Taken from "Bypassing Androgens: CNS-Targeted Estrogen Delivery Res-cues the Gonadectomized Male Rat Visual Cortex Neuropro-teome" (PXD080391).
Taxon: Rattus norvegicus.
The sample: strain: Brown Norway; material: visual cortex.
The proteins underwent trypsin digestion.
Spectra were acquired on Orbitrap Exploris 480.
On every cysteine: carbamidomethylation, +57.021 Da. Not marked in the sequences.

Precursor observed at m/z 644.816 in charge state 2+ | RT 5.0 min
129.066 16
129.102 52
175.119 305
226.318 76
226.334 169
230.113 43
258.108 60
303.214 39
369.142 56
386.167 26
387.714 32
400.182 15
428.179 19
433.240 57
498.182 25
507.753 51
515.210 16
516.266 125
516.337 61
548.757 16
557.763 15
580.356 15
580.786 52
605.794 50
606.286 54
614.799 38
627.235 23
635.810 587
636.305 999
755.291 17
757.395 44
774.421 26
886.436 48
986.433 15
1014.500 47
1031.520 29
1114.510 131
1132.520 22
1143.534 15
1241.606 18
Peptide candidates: {"QEQEEEGRKR": "near certain"}
Matched intensity: 82%
Cleavages seen: 7 of 9
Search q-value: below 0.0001
Protein match: Cytosolic acyl coenzyme A thioester hydrolase (Acot7, Q64559)
Position in protein: 185-194
Organism: Rattus norvegicus
Observed mass: 1287.617 Da
Order not shown by the fragments: G7-R8
Peak assignments: 175.119 y1, 230.113 a2, 258.108 b2, 303.214 y2, 369.142 b3-NH3, 386.167 b3, 387.714 y6^2, 498.182 b4-NH3, 507.753 y8-NH3^2, 515.210 b4, 516.266 y8^2, 516.337 y4, 548.757 b9-H2O^2, 557.763 b9^2, 580.786 y9^2, 635.810 p-H2O^2, 636.305 p-NH3^2, 755.291 b6-H2O, 757.395 y6-NH3, 774.421 y6, 886.436 y7-NH3, 1014.500 y8-NH3, 1031.520 y8, 1114.510 b9, 1143.534 y9-NH3